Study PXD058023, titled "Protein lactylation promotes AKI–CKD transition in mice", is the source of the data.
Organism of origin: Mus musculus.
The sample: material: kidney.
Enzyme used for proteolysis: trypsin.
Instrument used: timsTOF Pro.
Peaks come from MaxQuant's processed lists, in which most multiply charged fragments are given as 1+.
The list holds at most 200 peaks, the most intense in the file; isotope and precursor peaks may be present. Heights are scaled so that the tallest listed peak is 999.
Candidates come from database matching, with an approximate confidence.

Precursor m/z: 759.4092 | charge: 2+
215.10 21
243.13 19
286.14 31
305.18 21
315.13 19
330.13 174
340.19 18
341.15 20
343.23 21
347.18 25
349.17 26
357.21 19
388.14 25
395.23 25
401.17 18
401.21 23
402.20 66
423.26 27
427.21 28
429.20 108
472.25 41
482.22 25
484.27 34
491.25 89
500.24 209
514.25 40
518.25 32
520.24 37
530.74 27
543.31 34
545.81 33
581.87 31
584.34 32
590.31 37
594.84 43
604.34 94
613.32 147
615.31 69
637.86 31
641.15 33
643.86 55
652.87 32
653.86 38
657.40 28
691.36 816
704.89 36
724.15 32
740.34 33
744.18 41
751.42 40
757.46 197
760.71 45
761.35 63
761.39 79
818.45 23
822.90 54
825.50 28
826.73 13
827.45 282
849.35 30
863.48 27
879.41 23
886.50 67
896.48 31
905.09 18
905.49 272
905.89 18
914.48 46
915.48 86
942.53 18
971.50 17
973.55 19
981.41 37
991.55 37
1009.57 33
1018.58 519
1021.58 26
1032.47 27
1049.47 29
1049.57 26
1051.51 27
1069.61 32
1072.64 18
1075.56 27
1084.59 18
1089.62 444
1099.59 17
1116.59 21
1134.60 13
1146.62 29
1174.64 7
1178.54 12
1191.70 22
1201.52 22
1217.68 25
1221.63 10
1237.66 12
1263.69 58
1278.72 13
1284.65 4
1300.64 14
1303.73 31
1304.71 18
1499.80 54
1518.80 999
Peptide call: DVDVALK[hydroxyisobutyryl]SIGEASK (prob. 90%)
Calculated mass: 1516.7985 Da
Matched intensity: 50%
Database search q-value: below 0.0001
From protein: Talin-2 (Tln2, Q71LX4)
Location: 1211-1224
Protein's organism: Mus musculus
Neutral mass: 1516.804 Da
Ion assignments: 305.18 y3, 491.25 y5, 604.34 y6, 691.36 y7, 905.49 y8, 1018.58 y9, 1089.62 y10, 594.84 y11 2+, 1303.73 y12, 215.10 b2, 330.13 b3, 429.20 b4, 500.24 b5, 613.32 b6, 827.45 b7, 914.48 b8, 1084.59 b10, 1284.65 b12, 643.86 y12-NH3 2+, 482.22 b5-H2O, 896.48 b8-H2O, 1009.57 b9-H2O, 401.21 a4, 286.14 int DVA